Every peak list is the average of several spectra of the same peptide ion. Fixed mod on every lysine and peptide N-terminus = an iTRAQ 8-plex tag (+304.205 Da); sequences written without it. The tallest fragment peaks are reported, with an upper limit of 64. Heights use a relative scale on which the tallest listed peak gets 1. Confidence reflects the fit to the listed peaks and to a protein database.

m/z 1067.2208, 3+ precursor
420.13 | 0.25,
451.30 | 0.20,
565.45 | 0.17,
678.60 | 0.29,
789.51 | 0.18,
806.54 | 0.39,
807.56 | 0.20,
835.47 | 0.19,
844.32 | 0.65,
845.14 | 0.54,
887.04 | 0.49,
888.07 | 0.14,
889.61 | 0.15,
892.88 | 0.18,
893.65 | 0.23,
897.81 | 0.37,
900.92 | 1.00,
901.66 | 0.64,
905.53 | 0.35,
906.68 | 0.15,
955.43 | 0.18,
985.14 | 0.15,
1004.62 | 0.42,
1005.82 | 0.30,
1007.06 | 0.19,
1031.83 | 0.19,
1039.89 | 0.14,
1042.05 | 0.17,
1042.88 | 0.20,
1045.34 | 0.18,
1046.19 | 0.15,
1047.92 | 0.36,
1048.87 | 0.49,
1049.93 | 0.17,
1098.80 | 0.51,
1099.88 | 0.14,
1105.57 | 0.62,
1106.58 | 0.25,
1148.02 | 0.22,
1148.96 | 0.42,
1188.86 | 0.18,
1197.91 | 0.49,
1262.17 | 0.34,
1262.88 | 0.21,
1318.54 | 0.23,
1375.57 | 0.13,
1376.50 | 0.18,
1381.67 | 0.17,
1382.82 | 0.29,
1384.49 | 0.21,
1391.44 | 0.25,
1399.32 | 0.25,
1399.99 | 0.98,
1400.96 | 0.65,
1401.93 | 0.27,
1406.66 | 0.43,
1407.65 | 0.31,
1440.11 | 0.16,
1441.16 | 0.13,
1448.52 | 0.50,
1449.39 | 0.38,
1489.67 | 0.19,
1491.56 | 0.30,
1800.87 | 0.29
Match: DEEQSPDWDSHGLPANIVVQLNK (99%)
Modified residues: only the fixed ones; Intensity explained: 54%; From protein: Protein TOC75-3, chloroplastic (TOC75-3, Q9STE8); Location: 141-163; Protein's organism: Arabidopsis thaliana
Peaks accounted for:
451.30,y1
565.45,y2
678.60,y3
806.54,y4
905.53,y5
1004.62,y6
1399.99,y10
897.81,y14++
955.43,y15++
1047.92,y16++
1105.57,b7
1406.66,b9
844.32,b12++
1800.87,b13
900.92,b13++
985.14,b15++
1042.05,b16++
1098.80,b17++
1148.02,b18++
1318.54,b21++
1375.57,b22++
789.51,y4-NH3 or b4-NH3
835.47,b12-H2O++ or y20-H2O+++
1188.86,b19-H2O++ or y19-H2O++
1197.91,y19++ or b19++
807.56,y4 iso1
906.68,y5 iso1
1106.58,b7 iso1
1400.96,y10 iso1
1407.65,b9 iso1

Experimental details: Material from Arabidopsis thaliana was analysed. Method used for fragmentation: CID. The fragment scans are low resolution (about ±0.5 m/z).